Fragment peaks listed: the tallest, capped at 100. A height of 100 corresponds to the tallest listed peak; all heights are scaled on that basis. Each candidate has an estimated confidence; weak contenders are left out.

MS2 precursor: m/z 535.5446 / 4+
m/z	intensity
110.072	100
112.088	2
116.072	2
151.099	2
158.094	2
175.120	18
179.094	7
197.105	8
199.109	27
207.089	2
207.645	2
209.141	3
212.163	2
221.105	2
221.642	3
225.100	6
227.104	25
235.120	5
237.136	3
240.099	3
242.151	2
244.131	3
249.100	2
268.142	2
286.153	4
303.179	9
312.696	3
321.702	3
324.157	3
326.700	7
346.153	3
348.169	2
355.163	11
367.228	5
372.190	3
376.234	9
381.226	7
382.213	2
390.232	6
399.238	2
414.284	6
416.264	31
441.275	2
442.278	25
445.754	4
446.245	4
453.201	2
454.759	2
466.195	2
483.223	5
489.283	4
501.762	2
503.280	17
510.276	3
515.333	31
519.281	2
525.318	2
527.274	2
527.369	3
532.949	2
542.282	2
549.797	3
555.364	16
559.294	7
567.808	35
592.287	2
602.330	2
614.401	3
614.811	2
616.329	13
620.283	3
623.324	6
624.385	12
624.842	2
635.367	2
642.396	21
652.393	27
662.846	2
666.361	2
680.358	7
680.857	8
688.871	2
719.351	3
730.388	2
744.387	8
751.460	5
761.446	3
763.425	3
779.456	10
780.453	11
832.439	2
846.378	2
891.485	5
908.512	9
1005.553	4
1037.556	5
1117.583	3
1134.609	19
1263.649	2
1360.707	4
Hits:
#1 (tmtpro)-HLSHPEPEQQHVIQR - secure
Calculated mass: 2138.1306 Da
Precursor error: +8.7 ppm
Matched intensity: 88%
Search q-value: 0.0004
Species: Mus musculus
Residues the ladder does not order: none
Fragment annotation: 110.072 Imm-H, 567.808 y9^2, 416.264 y3, 515.333 y4, 652.393 y5, 199.109 int. PE-CO, 442.278 b1, 227.104 int. PE, 642.396 b3, 1134.609 y9, 175.120 y1, 503.280 b6^2, 555.364 b2, 616.329 b8^2, 624.385 b3-H2O, 780.453 y6, 355.163 int. PEQ, 779.456 b4, 303.179 y2, 908.512 y7, 680.857 y11^2, 197.105 int. SH-CO, 744.387 b10^2, 559.294 y9-NH3^2, 326.700 y5^2, 680.358 b9^2, 381.226 b4-H2O^2, 390.232 b4^2, 623.324 y10-H2O^2, 414.284 a1, 225.100 int. SH, 235.120 int. HP, 751.460 a4, 483.223 int. PEQQ, 1037.556 y8, 891.485 y7-NH3, 1005.553 b6, 286.153 y2-NH3, 1360.707 y11, 446.245 y7-NH3^2, 763.425 y6-NH3, 321.702 b3^2, 209.141 int. HV-CO, 1117.583 y9-NH3, 761.446 b4-H2O, 719.351 int. PEQQHV, 620.283 int. PEQQH, 237.136 int. HV, 527.369 a2, 324.157 int. PEP, 221.642 b1^2, 312.696 b3-H2O^2, 614.401 a3, 510.276 y8-H2O^2, 519.281 y8^2, 112.088 Imm-R-NH3, 158.094 y1-NH3, 454.759 y7^2, 399.238 y3-NH3, 453.201 int. PEPE, 1263.649 y10, 207.089 int. SH-H2O, 635.367 y5-NH3, 242.151 int. IQ, 542.282 b11^3, 382.213 y6-NH3^2

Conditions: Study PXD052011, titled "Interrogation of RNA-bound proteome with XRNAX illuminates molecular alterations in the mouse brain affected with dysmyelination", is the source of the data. The origin of the sample is Mus musculus. Recorded for this sample: material: whole brain. The peptides result from digestion with trypsin. MS2 spectra: HCD, acquired on Q Exactive HF-X.